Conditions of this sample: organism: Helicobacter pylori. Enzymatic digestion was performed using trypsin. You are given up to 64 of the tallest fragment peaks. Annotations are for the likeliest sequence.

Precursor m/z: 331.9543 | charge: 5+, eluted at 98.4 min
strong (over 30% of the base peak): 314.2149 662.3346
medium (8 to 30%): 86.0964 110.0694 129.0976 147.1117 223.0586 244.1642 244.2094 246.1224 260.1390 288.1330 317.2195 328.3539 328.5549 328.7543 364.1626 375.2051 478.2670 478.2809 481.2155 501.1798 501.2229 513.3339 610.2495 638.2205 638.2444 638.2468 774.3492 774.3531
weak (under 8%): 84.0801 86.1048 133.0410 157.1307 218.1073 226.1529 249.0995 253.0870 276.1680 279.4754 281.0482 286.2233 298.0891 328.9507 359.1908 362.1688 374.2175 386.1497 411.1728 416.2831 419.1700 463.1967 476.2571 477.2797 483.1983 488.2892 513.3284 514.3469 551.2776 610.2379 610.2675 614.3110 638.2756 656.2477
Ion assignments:
y1 +K: 147.1117
y3 +C(cam)G: 364.1626
y4 +H: 501.2229
y5 +L: 614.3110
y6 +C(cam): 774.3492
b5: 656.2477
b2-H2O: 249.0995
b3-H2O: 386.1497
b4-H2O: 501.1798
b5-H2O: 638.2444
precursor-H2O 5+: 328.3539
precursor-NH3 5+: 328.5549
imm(K-NH3): 84.0801
imm(L/I): 86.0964
imm(H): 110.0694
imm(C(cam)): 133.0410
precursor-NH3 5+ isotope: 328.7543
Best hit: EHHDHIIC(cam)LHC(cam)GK
Est. probability: 99%
Modified residues: carbamidomethylation on C8 and carbamidomethylation on C11
Chemical formula: C69H106N24O20S2
Monoisotopic mass: 1654.7457 Da
Cleavages seen: 6 of 12
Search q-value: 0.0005
Taxon: Helicobacter pylori
Neutral mass: 1654.735 Da